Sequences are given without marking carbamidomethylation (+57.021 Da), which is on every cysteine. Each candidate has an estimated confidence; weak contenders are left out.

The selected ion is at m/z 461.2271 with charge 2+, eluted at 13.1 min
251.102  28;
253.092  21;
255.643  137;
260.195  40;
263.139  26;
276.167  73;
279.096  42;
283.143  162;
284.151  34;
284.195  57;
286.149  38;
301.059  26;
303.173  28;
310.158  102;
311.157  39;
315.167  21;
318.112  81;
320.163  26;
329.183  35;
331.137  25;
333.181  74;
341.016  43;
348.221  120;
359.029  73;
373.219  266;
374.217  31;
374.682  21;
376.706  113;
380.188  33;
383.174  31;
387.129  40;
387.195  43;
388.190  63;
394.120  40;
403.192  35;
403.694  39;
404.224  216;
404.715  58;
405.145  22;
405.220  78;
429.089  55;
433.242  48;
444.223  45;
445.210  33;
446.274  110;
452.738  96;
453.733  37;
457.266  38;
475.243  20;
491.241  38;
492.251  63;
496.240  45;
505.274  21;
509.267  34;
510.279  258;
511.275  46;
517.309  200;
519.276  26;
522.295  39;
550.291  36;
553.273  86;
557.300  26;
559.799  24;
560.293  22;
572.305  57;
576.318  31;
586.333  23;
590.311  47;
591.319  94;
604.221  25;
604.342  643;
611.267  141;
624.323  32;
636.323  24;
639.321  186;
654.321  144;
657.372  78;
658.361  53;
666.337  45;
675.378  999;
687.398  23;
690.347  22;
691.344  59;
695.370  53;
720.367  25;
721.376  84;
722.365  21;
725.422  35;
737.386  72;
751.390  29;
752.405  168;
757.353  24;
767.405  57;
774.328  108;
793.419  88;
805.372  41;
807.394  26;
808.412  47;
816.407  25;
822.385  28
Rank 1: DMASLTQR [confident, 99%]
Bonds covered: 4 of 7 | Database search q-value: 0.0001 | Neutral mass: 920.440 Da | Stretches of unproven order: D1-M2, T6-R8
Matched peaks: [(286.149, "y2-NH3+"), (318.112, "b3+"), (387.129, "b4-H2O+"), (387.195, "y3-NH3+"), (404.224, "y3+"), (405.145, "b4+"), (517.309, "y4+"), (586.333, "y5-H2O+"), (604.342, "y5+"), (657.372, "y6-H2O+"), (675.378, "y6+")]
Likely also present: GLLEHPTR/2 at m/z 461.76, with y2+ 276.167, b3+ 284.195, y3+ 373.219, y4+ 510.279, y5+ 639.321, y6+ 752.405

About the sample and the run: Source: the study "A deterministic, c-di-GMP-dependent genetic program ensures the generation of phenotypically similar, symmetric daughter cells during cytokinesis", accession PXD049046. Sample: Myxococcus xanthus. Conditions of this sample: material: cells; treatment: biotin 100 µM and cephalexin 35 µg/ml; time: 4 h; medium: 1% CTT liquid medium; extract: streptavidin enrichment of biotinylated proteins, on-bead tryptic digest. Proteins were proteolysed with trypsin. Fragmentation by HCD; spectra measured on Orbitrap Exploris 480.